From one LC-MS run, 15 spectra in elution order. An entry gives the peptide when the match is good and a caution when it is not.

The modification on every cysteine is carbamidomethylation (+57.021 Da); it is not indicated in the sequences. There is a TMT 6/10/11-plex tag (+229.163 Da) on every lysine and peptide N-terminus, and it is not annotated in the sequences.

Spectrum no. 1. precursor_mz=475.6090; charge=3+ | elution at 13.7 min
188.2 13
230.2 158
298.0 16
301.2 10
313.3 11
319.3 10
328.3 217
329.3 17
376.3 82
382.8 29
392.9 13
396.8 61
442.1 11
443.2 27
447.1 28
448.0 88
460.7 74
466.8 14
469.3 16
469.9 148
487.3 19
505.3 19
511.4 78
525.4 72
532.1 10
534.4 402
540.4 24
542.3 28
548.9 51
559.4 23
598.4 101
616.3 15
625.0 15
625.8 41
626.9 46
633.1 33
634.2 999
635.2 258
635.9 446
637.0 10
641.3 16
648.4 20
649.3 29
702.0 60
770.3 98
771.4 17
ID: VNVVEQEK, carrying a sodium ion in place of a proton (+21.982 Da) at an undetermined site
Estimated confidence: 40%
Measured neutral mass: 1423.805 Da
Peak identities: {"376.3": "y1", "396.8": "b5^2", "443.2": "b2", "460.7": "b6^2", "469.9": "precursor-H2O^3", "542.3": "b3", "548.9": "y7^2"}

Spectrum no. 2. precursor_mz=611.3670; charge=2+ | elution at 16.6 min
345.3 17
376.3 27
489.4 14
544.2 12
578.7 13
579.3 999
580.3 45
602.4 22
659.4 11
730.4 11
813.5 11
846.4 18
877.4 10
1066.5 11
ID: DM(ox)AGLLK
Estimated confidence: 90%
Modifications: oxidation on M2
Calculated monoisotopic mass: 1220.7204 Da
Backbone bonds with an ion: 2 of 6
Measured neutral mass: 1220.719 Da
Peak identities: {"376.3": "y1", "489.4": "y2", "846.4": "b6"}

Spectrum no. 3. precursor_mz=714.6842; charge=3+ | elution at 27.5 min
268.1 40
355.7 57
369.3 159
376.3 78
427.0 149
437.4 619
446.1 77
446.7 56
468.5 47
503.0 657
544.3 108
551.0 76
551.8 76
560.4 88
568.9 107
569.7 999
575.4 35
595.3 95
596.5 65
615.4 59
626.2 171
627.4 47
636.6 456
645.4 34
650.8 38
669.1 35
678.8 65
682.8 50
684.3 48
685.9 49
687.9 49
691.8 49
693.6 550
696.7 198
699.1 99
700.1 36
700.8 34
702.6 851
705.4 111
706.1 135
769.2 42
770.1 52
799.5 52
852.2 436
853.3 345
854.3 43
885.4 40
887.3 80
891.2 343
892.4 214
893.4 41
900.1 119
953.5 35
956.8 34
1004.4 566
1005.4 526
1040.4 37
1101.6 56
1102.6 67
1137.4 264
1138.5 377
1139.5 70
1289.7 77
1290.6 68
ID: GPCPSYLPSTPCPEPPR with an M+1 precursor
Estimated confidence: 99%
Modifications: only the fixed ones
Calculated monoisotopic mass: 2140.0284 Da
Backbone bonds with an ion: 9 of 16
Taxon: Mus musculus
Measured neutral mass: 2141.031 Da (M+1 peak)
Peak identities: {"369.3": "y3", "427.0": "y7^2", "503.0": "b7^2", "544.3": "b3", "560.4": "y10-H2O^2", "569.7": "y10^2", "595.3": "y5", "626.2": "y11^2", "636.6": "b10-H2O^2", "645.4": "b10^2", "693.6": "b11^2", "699.1": "y12-NH3^2", "799.5": "y14^2", "852.2": "y7", "891.2": "b6", "892.4": "b6 M+1", "953.5": "y8", "1004.4": "b7", "1040.4": "y9", "1101.6": "b8", "1137.4": "y10", "1289.7": "b10", "1290.6": "b10 M+1"}

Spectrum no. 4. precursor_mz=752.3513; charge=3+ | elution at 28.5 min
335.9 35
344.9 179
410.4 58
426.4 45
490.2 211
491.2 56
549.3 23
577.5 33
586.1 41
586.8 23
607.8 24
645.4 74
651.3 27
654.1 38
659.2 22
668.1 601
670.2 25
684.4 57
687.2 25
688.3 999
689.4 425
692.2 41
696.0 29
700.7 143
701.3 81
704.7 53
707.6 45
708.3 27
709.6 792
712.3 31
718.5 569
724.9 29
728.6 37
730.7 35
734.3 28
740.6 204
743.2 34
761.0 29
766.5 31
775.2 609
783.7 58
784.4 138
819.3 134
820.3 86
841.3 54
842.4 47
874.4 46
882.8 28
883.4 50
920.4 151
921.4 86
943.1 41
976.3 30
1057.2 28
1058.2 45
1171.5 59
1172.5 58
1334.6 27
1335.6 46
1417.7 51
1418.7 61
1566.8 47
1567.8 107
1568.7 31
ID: VGYYETDNYTMPTPAM(ox)R with an M+1 precursor
Estimated confidence: 98%
Modifications: oxidation on M16
Calculated monoisotopic mass: 2253.0285 Da
Backbone bonds with an ion: 8 of 16
Taxon: Mus musculus
Measured neutral mass: 2254.032 Da (M+1 peak)
Peak identities: {"344.9": "y6^2", "410.4": "y7^2", "490.2": "y4", "491.2": "y4 M+1", "549.3": "b3", "668.1": "b9^2", "684.4": "a4", "688.3": "y6", "689.4": "y6 M+1", "709.6": "b10-H2O^2", "712.3": "b4", "718.5": "b10^2", "775.2": "b11-H2O^2", "819.3": "y7", "820.3": "y7 M+1", "841.3": "b5", "920.4": "y8", "921.4": "y8 M+1", "1171.5": "b8", "1334.6": "b9", "1417.7": "b10-H2O", "1418.7": "b10-NH3", "1566.8": "b11"}

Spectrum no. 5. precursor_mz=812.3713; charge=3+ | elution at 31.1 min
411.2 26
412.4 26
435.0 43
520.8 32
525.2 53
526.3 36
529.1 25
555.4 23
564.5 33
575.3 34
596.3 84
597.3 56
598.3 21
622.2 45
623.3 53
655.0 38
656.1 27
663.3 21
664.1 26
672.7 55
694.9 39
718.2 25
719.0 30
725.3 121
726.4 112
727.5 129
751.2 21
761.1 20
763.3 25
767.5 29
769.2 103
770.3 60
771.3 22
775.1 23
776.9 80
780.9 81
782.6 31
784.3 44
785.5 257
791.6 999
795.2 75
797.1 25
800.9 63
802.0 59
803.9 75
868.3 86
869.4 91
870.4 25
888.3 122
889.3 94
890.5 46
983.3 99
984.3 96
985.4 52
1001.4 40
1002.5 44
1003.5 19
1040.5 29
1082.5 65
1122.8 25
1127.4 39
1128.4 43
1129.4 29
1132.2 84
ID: DYNFVN(deam)GSCM(ox)LYEANHVR
Estimated confidence: 75%
Not ruled out: DYN(deam)FVNGSCM(ox)LYEANHVR (15%)
Measured neutral mass: 2434.092 Da
Peak identities (first sequence): {"411.2": "y3", "525.2": "y4", "596.3": "y5", "622.2": "b3", "725.3": "y6", "769.2": "b4", "770.3": "b4 M+1", "784.3": "y13^2", "868.3": "b5", "888.3": "y7", "983.3": "b6", "1001.4": "y8", "1040.5": "b7", "1127.4": "b8"}

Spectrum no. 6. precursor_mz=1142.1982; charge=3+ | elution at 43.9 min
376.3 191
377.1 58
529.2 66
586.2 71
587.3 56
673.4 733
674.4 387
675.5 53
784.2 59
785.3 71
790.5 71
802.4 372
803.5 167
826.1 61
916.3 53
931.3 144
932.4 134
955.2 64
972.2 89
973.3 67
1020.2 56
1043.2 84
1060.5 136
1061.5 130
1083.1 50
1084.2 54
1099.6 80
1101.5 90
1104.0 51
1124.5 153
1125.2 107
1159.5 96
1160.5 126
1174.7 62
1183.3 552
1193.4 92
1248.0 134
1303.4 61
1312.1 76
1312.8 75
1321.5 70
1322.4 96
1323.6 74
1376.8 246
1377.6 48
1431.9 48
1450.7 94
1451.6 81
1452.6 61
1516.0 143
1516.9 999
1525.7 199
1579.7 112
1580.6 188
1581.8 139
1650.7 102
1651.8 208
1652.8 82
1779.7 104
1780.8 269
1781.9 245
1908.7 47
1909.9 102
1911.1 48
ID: AEVEEEM(ox)EEEEAEEEQVVEEEPTVK with an M+1 precursor
Estimated confidence: 75%
Not ruled out: AEVEEEM(ox)EEEEAEEEQ(deam)VVEEEPTVK (20%)
Taxon: Mus musculus
Measured neutral mass: 3423.573 Da (M+1 peak)
Peak identities (first sequence): {"376.3": "y1", "377.1": "y1 M+1", "529.2": "b3", "673.4": "y4", "674.4": "y4 M+1", "785.3": "y5-NH3", "802.4": "y5", "803.5": "y5 M+1", "826.1": "b12^2", "916.3": "b6", "1043.2": "y16-H2O^2", "1060.5": "y7", "1159.5": "y8", "1303.4": "b9-H2O", "1321.5": "b9", "1450.7": "b10", "1451.6": "b10 M+1", "1579.7": "b11", "1650.7": "b12", "1779.7": "b13", "1908.7": "b14"}

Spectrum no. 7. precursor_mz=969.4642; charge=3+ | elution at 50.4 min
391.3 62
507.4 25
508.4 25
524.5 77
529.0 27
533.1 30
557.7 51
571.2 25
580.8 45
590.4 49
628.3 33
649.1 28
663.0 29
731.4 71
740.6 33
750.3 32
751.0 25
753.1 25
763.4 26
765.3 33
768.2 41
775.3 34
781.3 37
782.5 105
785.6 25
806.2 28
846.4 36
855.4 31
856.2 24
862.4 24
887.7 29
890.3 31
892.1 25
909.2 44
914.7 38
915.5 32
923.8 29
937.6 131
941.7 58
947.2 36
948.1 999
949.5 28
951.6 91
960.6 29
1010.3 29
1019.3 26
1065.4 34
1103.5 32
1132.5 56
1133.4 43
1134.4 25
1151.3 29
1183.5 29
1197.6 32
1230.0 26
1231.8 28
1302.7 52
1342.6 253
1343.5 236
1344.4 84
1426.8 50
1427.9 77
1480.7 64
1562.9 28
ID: SMM(ox)SVQSSLVMHPIYTYGSEEQR with an M+1 precursor
Estimated confidence: 50%
Not ruled out: SM(ox)MSVQSSLVMHPIYTYGSEEQR with an M+1 precursor (40%)
Taxon: Mus musculus
Measured neutral mass: 2905.371 Da (M+1 peak)
Peak identities (first sequence): {"740.6": "y12^2", "763.4": "b5-H2O", "781.3": "b5", "782.5": "b12^2", "855.4": "y14^2", "951.6": "y8-H2O", "1132.5": "y9", "1133.4": "y9 M+1", "1342.6": "y11", "1343.5": "y11 M+1", "1426.8": "b11"}

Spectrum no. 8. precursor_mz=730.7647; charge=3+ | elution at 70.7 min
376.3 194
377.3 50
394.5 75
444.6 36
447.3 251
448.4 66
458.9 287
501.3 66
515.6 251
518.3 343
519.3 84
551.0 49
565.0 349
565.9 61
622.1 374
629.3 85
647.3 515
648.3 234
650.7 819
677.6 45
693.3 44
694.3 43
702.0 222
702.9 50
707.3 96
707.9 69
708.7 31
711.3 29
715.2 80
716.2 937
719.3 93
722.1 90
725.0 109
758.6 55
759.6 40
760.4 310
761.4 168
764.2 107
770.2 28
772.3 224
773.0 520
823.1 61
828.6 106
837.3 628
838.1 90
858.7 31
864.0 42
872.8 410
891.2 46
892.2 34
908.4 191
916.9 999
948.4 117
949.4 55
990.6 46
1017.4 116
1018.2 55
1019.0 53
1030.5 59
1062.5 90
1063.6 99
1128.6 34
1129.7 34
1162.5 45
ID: KAEEIVNGMIEAAK
Estimated confidence: 99%
Modifications: only the fixed ones
Calculated monoisotopic mass: 2189.2698 Da
Backbone bonds with an ion: 10 of 13
Taxon: Mus musculus
Measured neutral mass: 2189.272 Da
Peak identities: {"376.3": "y1", "377.3": "y1 M+1", "447.3": "y2", "448.4": "y2 M+1", "458.9": "b4^2", "501.3": "y3-NH3", "515.6": "b5^2", "518.3": "y3", "519.3": "y3 M+1", "565.0": "b6^2", "622.1": "b7^2", "647.3": "y4", "648.3": "y4 M+1", "650.7": "b8^2", "716.2": "b9^2", "725.0": "precursor-H2O^3", "760.4": "y5", "761.4": "y5 M+1", "772.3": "b10^2", "837.3": "b11^2", "872.8": "b12^2", "908.4": "b13^2", "948.4": "y7", "949.4": "y7 M+1", "1062.5": "y8", "1128.6": "b6"}

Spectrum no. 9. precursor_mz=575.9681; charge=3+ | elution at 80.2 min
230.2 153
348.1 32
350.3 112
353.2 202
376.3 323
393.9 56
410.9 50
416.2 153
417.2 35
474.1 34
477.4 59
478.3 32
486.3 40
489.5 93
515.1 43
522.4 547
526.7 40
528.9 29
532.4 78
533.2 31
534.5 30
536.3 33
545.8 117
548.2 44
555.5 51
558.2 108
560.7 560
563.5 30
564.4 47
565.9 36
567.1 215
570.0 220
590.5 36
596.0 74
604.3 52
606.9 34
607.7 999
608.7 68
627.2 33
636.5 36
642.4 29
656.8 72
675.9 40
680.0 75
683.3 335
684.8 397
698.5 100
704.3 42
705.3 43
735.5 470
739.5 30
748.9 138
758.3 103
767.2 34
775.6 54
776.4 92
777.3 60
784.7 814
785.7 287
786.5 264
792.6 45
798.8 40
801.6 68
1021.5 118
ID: no reliable match
Measured neutral mass: 1724.882 Da

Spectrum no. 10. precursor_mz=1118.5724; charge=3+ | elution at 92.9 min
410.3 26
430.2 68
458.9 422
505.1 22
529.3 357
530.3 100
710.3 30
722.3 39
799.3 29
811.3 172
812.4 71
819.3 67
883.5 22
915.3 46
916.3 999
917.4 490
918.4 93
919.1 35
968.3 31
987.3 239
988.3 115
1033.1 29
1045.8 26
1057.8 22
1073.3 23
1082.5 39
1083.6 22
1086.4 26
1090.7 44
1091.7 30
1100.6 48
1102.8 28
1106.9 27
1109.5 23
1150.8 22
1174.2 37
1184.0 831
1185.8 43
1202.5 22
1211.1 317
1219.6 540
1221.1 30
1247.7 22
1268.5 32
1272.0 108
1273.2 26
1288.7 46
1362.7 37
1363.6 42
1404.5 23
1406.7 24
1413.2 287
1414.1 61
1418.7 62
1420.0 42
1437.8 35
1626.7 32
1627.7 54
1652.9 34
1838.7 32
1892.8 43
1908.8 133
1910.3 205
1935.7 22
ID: SLVPGQPQ(deam)LNVCNQAVMNWAPPGCEK
Estimated confidence: 30%
Not ruled out: SLVPGQPQLN(deam)VCNQAVMNWAPPGCEK (25%); SLVPGQPQLNVCN(deam)QAVMNWAPPGCEK (10%); SLVPGQ(deam)PQLNVCNQAVMNWAPPGCEK (10%)
Measured neutral mass: 3352.695 Da
Peak identities (first sequence): {"410.3": "y5^2", "430.2": "b2", "458.9": "y6^2", "505.1": "y2", "529.3": "b3", "530.3": "b3 M+1", "722.3": "y4", "811.3": "b6", "812.4": "b6 M+1", "883.5": "b14^2", "916.3": "y6", "917.4": "y6 M+1", "968.3": "b16^2", "987.3": "y7", "988.3": "y7 M+1", "1184.0": "b19^2", "1211.1": "b20-H2O^2 or b20-NH3^2", "1219.6": "b20^2", "1272.0": "y20^2", "1363.6": "b11", "1413.2": "y23^2", "1418.7": "y10"}

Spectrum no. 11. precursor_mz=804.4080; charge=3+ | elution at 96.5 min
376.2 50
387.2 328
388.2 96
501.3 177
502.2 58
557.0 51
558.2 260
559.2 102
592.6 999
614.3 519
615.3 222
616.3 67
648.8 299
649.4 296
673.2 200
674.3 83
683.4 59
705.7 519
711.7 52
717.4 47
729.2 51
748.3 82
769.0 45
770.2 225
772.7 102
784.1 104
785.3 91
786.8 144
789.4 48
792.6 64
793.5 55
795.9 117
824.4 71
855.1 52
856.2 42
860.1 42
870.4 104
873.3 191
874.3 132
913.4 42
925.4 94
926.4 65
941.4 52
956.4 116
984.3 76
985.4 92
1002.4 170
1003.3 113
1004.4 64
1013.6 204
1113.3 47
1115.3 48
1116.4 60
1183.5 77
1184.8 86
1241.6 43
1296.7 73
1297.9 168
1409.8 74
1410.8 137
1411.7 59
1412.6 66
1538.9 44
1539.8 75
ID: DVGLPLCQALLEAENGN(deam)PDR
Estimated confidence: 50%
Not ruled out: DVGLPLCQALLEAEN(deam)GNPDR (40%)
Taxon: Mus musculus
Measured neutral mass: 2410.202 Da
Peak identities (first sequence): {"387.2": "y3", "388.2": "y3 M+1", "501.3": "b3", "558.2": "y10^2", "559.2": "y5", "592.6": "b9^2", "614.3": "b4", "615.3": "b4 M+1", "648.8": "b10^2", "673.2": "y6", "674.3": "y6 M+1", "683.4": "a5", "705.7": "b11^2", "770.2": "b12^2", "824.4": "b6", "870.4": "b14^2", "873.3": "y8", "874.3": "y8 M+1", "956.4": "y17^2 or a7", "985.4": "y9-NH3", "1002.4": "y9", "1003.3": "y9 M+1", "1115.3": "y10", "1183.5": "b9", "1296.7": "b10", "1409.8": "b11", "1538.9": "b12"}

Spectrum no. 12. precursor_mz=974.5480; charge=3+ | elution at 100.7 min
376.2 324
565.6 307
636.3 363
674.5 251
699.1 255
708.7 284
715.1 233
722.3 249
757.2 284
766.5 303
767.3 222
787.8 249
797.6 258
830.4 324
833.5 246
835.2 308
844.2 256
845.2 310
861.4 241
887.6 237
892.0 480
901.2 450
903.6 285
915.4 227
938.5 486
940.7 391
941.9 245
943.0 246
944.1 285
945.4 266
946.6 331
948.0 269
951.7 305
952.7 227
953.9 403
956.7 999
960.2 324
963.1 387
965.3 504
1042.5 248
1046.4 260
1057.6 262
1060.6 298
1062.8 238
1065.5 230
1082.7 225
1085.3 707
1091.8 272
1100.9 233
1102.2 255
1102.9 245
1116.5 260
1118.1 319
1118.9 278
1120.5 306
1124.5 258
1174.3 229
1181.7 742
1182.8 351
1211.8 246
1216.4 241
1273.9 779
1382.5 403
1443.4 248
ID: KEIQSLLGDGTSITWNDLDK with an M+1 precursor
Estimated confidence: 90%
Not ruled out: KEIQ(deam)SLLGDGTSITWNDLDK (5%)
Modifications: only the fixed ones
Calculated monoisotopic mass: 2919.6162 Da
Backbone bonds with an ion: 7 of 19
Taxon: Mus musculus
Measured neutral mass: 2920.622 Da (M+1 peak)
Peak identities (first sequence): {"376.2": "y1", "722.3": "b9^2", "797.6": "y12^2", "833.5": "y5", "901.2": "b13^2", "951.7": "b14^2", "1046.4": "y17^2", "1120.5": "y7"}

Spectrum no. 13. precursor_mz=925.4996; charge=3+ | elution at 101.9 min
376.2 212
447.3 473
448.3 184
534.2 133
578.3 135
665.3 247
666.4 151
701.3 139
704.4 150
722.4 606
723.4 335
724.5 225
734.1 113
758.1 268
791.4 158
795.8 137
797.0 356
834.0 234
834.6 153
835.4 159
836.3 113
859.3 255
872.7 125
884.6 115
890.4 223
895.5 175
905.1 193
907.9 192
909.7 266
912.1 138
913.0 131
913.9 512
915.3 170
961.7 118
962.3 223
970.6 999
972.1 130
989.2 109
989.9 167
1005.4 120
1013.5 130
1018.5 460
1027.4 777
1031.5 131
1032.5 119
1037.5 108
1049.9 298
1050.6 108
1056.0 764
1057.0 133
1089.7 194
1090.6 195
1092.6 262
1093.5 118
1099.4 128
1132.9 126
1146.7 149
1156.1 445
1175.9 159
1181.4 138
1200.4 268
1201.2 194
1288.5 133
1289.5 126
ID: QW(diox)VDQSSPVLLDNPVLGSMAK
Estimated confidence: 85%
Modifications: dioxidation on W2
Calculated monoisotopic mass: 2773.4726 Da
Backbone bonds with an ion: 13 of 20
Taxon: Mus musculus
Measured neutral mass: 2773.477 Da
Peak identities: {"376.2": "y1", "447.3": "y2", "448.3": "y2 M+1", "578.3": "y3", "665.3": "y4", "701.3": "b10^2", "704.4": "y5-H2O", "722.4": "y5", "723.4": "y5 M+1", "758.1": "b11^2", "835.4": "y6", "872.7": "b13^2", "912.1": "b14-H2O^2", "961.7": "b15-H2O^2", "970.6": "b15^2", "1005.4": "b6", "1027.4": "b16^2", "1031.5": "y8", "1050.6": "y18^2", "1056.0": "b17^2", "1092.6": "b7", "1093.5": "b7 M+1", "1288.5": "b9", "1289.5": "b9 M+1"}

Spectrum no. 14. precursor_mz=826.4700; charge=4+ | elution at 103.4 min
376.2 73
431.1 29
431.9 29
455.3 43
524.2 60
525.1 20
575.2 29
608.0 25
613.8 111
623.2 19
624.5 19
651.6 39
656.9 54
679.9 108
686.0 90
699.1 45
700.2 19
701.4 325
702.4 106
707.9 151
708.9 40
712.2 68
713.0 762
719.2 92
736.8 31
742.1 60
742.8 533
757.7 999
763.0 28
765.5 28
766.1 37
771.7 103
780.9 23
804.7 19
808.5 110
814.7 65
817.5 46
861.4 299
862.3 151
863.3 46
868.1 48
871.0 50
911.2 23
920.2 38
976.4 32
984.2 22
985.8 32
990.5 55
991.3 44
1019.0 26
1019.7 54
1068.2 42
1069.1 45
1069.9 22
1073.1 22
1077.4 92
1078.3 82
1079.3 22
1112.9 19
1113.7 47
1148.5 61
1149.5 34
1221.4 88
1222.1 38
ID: AKAIVTTASLVPEVESVASECPDLK with an M+1 precursor
Estimated confidence: 99%
Modifications: only the fixed ones
Calculated monoisotopic mass: 3300.8459 Da
Backbone bonds with an ion: 8 of 24
Taxon: Mus musculus
Measured neutral mass: 3301.851 Da (M+1 peak)
Peak identities: {"376.2": "y1", "431.1": "y5^2", "701.4": "y4", "702.4": "y4 M+1", "707.9": "b10^2", "757.7": "b11^2", "861.4": "y5", "862.3": "y5 M+1", "990.5": "y6", "991.3": "y6 M+1", "1077.4": "y7", "1148.5": "y8", "1149.5": "y8 M+1", "1221.4": "b20^2"}

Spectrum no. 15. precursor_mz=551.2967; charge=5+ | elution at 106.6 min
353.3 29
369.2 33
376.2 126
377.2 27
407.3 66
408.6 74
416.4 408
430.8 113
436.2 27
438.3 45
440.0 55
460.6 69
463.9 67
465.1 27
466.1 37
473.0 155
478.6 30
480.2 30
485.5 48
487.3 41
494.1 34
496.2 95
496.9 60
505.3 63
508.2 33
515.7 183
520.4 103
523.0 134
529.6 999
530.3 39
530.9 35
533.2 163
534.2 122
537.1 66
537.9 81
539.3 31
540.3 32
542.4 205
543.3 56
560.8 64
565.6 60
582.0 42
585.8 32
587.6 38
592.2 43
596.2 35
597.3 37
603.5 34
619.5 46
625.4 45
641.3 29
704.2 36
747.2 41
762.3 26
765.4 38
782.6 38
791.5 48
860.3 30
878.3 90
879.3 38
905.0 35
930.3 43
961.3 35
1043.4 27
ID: VYEGSILEADCDILIPAASEK with an M+1 precursor
Estimated confidence: 90%
Modifications: only the fixed ones
Calculated monoisotopic mass: 2750.4454 Da
Backbone bonds with an ion: 9 of 20
Taxon: Mus musculus
Measured neutral mass: 2751.447 Da (M+1 peak)
Peak identities: {"376.2": "y1", "377.2": "y1 M+1", "416.4": "y6^2", "473.0": "y7^2", "496.2": "b7^2", "505.3": "y2", "529.6": "y8^2", "592.2": "y3", "765.4": "b5", "878.3": "b6", "879.3": "b6 M+1"}

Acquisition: Source organism: Mus musculus. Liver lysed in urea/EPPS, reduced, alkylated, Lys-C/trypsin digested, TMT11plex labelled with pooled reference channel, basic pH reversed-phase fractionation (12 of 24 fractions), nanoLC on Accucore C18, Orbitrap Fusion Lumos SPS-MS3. Conditions of this sample: material: liver; strain: Collaborative Cross inbred strains (mixed); mixed: 10 Collaborative Cross mice of both sexes plus pooled reference channel. Digestion was done with trypsin. Note that the data were acquired on Orbitrap Fusion Lumos with CID fragmentation. Fragment m/z values are accurate only to about 0.5.